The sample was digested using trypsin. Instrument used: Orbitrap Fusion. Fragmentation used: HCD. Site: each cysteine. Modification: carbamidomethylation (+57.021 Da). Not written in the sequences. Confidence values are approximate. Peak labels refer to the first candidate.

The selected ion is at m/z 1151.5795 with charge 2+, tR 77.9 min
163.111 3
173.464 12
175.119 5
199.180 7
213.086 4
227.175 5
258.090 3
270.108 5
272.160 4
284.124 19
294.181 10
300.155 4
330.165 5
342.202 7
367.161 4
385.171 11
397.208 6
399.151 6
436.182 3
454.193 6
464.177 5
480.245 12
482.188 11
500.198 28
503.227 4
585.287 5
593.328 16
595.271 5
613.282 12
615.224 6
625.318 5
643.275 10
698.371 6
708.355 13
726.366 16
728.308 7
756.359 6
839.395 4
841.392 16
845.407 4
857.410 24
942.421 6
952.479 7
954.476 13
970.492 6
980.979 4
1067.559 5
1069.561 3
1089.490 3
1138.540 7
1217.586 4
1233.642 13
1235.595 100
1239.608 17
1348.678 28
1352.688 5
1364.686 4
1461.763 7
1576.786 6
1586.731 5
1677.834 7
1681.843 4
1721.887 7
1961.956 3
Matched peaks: 294.181 = y_2 | 480.245 = y_4 | 593.328 = y_5 | 708.355 = y_6 | 839.395 = y_7 | 952.479 = y_8 | 1138.540 = y_10 | 1235.595 = y_11 | 1348.678 = y_12 | 1461.763 = y_13 | 1576.786 = y_14 | 1677.834 = y_15 | 980.979 = y_18++ | 227.175 = b_2 | 342.202 = b_3 | 625.318 = b_6 | 726.366 = b_7 | 841.392 = b_8 | 954.476 = b_9 | 1067.559 = b_10 | 1217.586 = y_11-H2O | 199.180 = a_2 | 698.371 = a_7 | 213.086 = int DP | 270.108 = int DPG | 284.124 = int PGE | 300.155 = int GEL | 330.165 = int TDI | 385.171 = int PGET | 397.208 = int LPGE | 399.151 = int DPGE | 500.198 = int PGETD | 613.282 = int PGETDI | 643.275 = int PGELMD
Candidate peptides: {"ILDPGETDILPGELMDIGEFK": "99%"}
PTMs: none
Chemical formula: C103H164N22O35S
Monoisotopic mass: 2301.1450 Da
Precursor mass error: -0.2 ppm
Explained intensity: 68%
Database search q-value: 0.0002
Order taken from the database: P4-E6, G12-E13, G18-E19, F20-K21